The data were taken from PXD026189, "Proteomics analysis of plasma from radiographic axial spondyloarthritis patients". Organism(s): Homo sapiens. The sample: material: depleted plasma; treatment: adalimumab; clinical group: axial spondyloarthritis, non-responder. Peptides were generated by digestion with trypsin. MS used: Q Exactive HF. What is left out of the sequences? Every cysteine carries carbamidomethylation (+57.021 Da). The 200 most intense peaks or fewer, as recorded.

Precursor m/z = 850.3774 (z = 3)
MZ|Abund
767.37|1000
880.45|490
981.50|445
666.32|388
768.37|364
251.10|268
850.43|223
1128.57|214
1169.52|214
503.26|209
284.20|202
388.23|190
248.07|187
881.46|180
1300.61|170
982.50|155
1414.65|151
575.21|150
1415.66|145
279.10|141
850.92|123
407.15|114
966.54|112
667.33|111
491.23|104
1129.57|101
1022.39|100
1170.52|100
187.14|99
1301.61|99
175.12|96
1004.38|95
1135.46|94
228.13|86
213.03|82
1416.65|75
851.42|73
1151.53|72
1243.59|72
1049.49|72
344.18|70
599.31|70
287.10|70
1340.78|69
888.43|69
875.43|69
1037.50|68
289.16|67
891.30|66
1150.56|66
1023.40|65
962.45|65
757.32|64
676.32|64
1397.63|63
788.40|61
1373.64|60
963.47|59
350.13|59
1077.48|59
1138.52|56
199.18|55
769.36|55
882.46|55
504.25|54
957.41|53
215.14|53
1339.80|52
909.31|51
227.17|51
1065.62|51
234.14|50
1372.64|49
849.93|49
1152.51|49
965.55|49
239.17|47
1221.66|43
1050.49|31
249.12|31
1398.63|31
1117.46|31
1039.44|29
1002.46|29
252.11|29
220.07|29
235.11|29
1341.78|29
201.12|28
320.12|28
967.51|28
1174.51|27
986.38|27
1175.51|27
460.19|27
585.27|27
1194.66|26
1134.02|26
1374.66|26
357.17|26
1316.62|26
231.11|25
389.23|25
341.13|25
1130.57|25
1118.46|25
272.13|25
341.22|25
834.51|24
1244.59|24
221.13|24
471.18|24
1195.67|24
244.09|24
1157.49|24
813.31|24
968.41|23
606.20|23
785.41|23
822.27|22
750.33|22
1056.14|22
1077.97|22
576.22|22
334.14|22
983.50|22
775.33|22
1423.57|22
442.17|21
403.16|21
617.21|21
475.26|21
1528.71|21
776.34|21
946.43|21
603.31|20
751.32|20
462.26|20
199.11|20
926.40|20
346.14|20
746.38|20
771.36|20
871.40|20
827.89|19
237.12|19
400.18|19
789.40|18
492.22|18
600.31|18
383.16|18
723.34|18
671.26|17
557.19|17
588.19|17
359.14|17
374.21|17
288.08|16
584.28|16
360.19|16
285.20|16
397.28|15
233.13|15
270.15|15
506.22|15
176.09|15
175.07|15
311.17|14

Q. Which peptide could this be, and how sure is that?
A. SCPTCTDSLLNGDFTITYDVNR
Estimated probability: 0.99
Not ruled out: n/a

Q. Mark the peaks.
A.
| m/z | ion |
|---|---|
| 175.12 | y1+ |
| 187.14 | int(TI-CO) |
| 199.11 | int(PT) |
| 199.18 | int(LL-CO) |
| 201.12 | int(SL) |
| 215.14 | int(TI) |
| 220.07 | a2+ |
| 221.13 | int(FT-CO) |
| 227.17 | int(LL) |
| 228.13 | int(LN) |
| 231.11 | int(FT-H2O) |
| 248.07 | b2+ |
| 249.12 | int(FT) |
| 251.10 | int(YD-CO) |
| 252.11 | int(YD-CO) 13C |
| 272.13 | y2-NH3+ |
| 279.10 | int(YD) |
| 287.10 | int(NGD) |
| 289.16 | y2+ |
| 320.12 | int(GDF) |
| 341.13 | int(CPT-H2O) |
| 341.22 | int(LLN) |
| 359.14 | int(CPT) |
| 388.23 | y3+ |
| 389.23 | y3+ 13C |
| 460.19 | int(PTCT) |
| 503.26 | y4+ |
| 575.21 | int(PTCTD) |
| 576.22 | int(PTCTD) 13C |
| 588.19 | b5-H2O+ |
| 606.20 | b5+ |
| 666.32 | y5+ |
| 667.33 | y5+ 13C |
| 750.33 | y6-NH3+ |
| 767.37 | y6+ |
| 768.37 | y6+ 13C |
| 822.27 | b7+ |
| 880.45 | y7+ |
| 881.46 | y7+ 13C |
| 882.46 | y7+ 13C2 |
| 891.30 | b8-H2O+ |
| 909.31 | b8+ |
| 981.50 | y8+ |
| 982.50 | y8+ 13C |
| 983.50 | y8+ 13C2 |
| 1004.38 | b9-H2O+ |
| 1022.39 | b9+ |
| 1023.40 | b9+ 13C |
| 1117.46 | b10-H2O+ |
| 1118.46 | b10-H2O+ 13C |
| 1128.57 | y9+ |
| 1129.57 | y9+ 13C |
| 1130.57 | y9+ 13C2 |
| 1135.46 | b10+ |
| 1151.53 | y20++ |
| 1243.59 | y10+ |
| 1244.59 | y10+ 13C |
| 1300.61 | y11+ |
| 1301.61 | y11+ 13C |
| 1397.63 | y12-NH3+ |
| 1398.63 | y12-NH3+ 13C |
| 1414.65 | y12+ |
| 1415.66 | y12+ 13C |
| 1416.65 | y12+ 13C2 |
Likely co-fragmented peptide: GLLIFDASSSWGPQM(+15.99)SASVHLDSK (3+), giving y2+ 234.14, b3+ 284.20, b4+ 397.28, y4+ 462.26, y5+ 599.31